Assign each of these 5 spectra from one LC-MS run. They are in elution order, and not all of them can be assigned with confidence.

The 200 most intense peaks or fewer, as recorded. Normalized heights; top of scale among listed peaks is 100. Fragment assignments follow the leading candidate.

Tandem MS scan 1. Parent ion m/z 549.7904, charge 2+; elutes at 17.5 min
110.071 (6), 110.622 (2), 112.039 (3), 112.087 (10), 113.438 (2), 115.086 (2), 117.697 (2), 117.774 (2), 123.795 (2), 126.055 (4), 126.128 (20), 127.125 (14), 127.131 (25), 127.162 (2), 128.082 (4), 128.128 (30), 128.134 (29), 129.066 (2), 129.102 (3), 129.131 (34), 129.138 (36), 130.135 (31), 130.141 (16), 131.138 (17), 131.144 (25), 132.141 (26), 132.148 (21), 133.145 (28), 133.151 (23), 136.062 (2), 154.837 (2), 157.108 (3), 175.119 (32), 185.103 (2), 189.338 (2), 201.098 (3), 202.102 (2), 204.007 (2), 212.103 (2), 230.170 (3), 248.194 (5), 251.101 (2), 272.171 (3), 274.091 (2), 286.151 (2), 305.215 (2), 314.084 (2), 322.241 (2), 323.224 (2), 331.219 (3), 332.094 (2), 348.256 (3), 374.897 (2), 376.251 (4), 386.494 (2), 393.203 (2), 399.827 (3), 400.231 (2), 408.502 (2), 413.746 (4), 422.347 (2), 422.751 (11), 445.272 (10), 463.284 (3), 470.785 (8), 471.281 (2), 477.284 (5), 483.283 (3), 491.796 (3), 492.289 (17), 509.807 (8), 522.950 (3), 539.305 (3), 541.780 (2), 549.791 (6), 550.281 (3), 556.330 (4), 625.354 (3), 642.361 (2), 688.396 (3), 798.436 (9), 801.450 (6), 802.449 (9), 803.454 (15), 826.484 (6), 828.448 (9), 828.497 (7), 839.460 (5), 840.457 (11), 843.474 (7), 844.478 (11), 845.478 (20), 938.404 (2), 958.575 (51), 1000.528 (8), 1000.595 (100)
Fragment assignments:
y1: 175.119
y2: 272.171
y4: 400.231
y5: 556.330
b1: 376.251
y1-18: 157.108
y5-17: 539.305
y6-98: 625.354
b2-98: 445.272
b6-98: 826.484
b6-98(2+): 413.746
a1: 348.256
p(2+): 549.791
R-17 immonium: 112.087
intact tag: 305.215
tag reporter: 126.128
tag reporter: 127.125
tag reporter: 127.131
tag reporter: 128.128
tag reporter: 128.134
tag reporter: 129.131
tag reporter: 129.138
tag reporter: 130.135
tag reporter: 130.141
tag reporter: 131.138
tag reporter: 131.144
tag reporter: 132.141
tag reporter: 132.148
tag reporter: 133.145
tag reporter: 133.151
Interpretation: (+304.21)-AS(+79.97)RAGPR
How sure: more likely than not

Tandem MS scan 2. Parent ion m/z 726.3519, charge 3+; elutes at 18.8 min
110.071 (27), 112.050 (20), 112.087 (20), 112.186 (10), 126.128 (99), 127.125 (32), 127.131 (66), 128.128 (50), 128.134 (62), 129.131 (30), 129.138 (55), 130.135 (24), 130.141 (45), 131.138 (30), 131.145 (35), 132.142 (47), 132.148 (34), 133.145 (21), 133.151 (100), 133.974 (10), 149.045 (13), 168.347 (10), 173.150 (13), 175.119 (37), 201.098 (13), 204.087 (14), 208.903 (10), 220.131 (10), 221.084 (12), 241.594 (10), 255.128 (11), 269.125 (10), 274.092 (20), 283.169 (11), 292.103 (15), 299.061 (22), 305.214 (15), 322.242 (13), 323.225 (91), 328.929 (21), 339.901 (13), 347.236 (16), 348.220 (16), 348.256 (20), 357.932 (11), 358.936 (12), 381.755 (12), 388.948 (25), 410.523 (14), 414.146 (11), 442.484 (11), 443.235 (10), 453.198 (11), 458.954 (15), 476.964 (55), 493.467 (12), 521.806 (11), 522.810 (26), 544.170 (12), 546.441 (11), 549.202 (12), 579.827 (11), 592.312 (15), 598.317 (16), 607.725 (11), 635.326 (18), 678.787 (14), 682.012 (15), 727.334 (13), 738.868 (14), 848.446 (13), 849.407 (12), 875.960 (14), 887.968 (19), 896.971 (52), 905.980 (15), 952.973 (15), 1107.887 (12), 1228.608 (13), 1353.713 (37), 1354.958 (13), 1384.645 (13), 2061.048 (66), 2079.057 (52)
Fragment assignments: no ion series assigned
Interpretation: not identified

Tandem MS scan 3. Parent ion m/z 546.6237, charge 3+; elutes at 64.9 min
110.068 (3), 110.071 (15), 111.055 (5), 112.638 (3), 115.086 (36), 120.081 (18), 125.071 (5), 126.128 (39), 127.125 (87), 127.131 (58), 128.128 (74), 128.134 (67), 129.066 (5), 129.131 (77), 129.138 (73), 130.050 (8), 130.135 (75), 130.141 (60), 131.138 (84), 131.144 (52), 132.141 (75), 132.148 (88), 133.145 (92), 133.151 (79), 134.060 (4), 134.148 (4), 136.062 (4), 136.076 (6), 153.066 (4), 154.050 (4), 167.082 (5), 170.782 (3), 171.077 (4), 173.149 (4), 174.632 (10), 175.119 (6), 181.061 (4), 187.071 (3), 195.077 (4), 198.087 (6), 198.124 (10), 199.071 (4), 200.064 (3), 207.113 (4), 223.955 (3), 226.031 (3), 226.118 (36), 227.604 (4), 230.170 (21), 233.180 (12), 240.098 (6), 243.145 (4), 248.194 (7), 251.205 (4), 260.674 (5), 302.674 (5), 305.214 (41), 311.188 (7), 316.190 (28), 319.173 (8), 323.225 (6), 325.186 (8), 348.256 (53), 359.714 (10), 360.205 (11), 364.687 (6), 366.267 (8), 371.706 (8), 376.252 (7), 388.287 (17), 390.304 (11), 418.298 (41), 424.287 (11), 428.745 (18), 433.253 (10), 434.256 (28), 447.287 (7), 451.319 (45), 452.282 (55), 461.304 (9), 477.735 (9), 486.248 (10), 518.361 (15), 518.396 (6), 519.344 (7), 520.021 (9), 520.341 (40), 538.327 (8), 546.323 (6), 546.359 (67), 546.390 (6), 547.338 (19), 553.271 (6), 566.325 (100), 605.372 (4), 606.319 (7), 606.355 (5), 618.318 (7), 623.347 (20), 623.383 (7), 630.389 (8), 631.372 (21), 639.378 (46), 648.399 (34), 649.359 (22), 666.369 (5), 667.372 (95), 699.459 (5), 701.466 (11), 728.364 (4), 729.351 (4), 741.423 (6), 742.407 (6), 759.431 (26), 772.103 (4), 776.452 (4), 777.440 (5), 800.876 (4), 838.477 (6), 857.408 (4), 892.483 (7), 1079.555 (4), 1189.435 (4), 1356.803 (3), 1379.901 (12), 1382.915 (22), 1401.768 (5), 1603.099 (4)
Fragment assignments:
y1: 451.319
y2: 618.318
y5(2+): 486.248
b1: 452.282
b2: 566.325
b3: 667.372
b5: 892.483
y2-98: 520.341
y2-98(2+): 260.674
y3-98: 648.399
y3-18: 728.364
y3-17: 729.351
y3-18(2+): 364.687
y4-98: 776.452
y4-17: 857.408
y5-17(2+): 477.735
b3-18: 649.359
a1: 424.287
a2: 538.327
a3: 639.378
F immonium: 120.081
intact tag: 305.214
tag reporter: 126.128
tag reporter: 127.125
tag reporter: 127.131
tag reporter: 128.128
tag reporter: 128.134
tag reporter: 129.131
tag reporter: 129.138
tag reporter: 130.135
tag reporter: 130.141
tag reporter: 131.138
tag reporter: 131.144
tag reporter: 132.141
tag reporter: 132.148
tag reporter: 133.145
tag reporter: 133.151
tag reporter: 134.148
Interpretation: (+304.21)-FNTPQQS(+79.97)K(+304.21)
How sure: almost certain
Monoisotopic mass: 1636.8471 Da

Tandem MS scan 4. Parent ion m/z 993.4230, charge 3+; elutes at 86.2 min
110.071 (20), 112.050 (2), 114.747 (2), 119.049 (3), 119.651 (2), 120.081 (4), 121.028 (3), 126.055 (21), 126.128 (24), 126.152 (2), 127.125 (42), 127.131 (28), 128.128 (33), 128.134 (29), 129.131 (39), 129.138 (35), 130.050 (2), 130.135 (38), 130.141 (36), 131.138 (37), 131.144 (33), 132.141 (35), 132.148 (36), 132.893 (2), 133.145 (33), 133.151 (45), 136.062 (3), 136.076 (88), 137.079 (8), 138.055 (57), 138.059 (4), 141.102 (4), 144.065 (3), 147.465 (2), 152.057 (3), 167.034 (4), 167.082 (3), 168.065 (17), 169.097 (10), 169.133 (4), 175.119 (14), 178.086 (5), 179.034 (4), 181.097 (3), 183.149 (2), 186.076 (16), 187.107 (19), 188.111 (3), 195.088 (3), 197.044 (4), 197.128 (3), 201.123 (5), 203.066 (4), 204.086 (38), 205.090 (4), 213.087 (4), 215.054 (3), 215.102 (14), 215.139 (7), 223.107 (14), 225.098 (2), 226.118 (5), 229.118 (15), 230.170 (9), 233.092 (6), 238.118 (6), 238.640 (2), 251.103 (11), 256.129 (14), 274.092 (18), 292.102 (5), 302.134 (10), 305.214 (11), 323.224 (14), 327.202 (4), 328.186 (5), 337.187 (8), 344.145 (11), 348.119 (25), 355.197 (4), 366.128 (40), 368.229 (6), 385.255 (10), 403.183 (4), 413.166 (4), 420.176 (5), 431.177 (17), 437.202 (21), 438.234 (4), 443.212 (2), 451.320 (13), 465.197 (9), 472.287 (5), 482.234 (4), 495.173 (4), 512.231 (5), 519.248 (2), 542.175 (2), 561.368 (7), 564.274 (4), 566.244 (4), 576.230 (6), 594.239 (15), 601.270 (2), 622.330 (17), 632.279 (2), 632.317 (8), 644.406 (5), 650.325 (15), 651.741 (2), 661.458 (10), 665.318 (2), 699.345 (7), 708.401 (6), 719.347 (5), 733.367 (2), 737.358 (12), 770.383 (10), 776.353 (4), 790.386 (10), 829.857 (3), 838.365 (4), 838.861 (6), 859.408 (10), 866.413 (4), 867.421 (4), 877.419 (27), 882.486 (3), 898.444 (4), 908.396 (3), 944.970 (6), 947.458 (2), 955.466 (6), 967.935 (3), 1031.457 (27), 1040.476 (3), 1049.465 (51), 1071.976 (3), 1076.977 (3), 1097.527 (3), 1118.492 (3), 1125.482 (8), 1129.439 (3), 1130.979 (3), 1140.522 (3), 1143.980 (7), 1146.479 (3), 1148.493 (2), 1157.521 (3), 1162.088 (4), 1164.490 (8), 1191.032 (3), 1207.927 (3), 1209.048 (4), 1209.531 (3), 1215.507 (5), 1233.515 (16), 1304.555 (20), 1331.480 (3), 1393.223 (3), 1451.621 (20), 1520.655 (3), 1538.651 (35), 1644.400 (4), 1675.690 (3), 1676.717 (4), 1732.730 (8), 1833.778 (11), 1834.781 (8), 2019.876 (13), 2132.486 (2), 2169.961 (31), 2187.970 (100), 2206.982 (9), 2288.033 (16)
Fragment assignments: no ion series assigned
Interpretation: no reliable match

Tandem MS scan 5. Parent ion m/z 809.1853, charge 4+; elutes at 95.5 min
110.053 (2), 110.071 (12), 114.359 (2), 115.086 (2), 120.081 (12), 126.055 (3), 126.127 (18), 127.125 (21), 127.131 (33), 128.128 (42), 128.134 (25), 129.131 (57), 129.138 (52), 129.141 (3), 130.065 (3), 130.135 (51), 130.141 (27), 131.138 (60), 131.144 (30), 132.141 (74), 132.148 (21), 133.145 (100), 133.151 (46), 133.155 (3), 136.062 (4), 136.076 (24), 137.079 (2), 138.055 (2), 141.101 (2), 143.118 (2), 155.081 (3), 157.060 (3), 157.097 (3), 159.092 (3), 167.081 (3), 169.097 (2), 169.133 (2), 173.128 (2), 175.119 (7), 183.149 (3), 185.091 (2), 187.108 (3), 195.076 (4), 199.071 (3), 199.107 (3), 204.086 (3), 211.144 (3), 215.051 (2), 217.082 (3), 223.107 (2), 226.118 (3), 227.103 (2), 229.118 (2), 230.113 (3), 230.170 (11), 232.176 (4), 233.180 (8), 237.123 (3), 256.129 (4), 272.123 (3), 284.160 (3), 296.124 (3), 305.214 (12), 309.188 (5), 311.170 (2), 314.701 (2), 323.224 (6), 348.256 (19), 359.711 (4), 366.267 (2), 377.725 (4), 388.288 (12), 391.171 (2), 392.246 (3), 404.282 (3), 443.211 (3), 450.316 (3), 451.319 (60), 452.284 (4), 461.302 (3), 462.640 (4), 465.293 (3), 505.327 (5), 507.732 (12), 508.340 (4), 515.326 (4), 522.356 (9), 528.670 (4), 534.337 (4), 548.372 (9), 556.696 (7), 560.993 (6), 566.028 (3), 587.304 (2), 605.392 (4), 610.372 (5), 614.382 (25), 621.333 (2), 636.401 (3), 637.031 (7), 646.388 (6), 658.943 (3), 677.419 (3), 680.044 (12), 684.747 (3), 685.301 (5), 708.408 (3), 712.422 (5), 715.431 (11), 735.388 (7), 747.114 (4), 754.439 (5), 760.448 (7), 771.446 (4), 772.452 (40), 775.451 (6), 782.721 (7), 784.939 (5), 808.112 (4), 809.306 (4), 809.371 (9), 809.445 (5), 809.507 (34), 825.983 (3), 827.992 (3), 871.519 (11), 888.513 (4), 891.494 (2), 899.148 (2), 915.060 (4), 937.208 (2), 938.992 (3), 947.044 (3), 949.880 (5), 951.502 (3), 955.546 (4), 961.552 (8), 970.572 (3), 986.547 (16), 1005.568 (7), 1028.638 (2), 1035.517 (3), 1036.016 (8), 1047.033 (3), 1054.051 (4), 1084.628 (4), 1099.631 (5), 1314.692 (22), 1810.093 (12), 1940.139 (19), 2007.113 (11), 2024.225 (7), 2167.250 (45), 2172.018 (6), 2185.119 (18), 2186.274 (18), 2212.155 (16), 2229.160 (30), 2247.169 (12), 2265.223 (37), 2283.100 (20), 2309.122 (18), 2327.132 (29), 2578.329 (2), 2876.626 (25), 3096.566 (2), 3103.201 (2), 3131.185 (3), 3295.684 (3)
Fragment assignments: no ion series assigned
Interpretation: no confident match

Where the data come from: The sample comes from Rattus norvegicus. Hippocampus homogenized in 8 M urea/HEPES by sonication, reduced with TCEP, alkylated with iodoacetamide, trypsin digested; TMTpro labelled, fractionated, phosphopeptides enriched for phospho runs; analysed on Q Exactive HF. Conditions of this sample: material: hippocampus; time: aged (70 weeks old at start); extract: phosphopeptide enrichment; tmt mix: ethanol gavage and water gavage rats; fraction: 4. Proteins were subjected to digestion with trypsin. Tandem mass spectra were obtained on Q Exactive HF.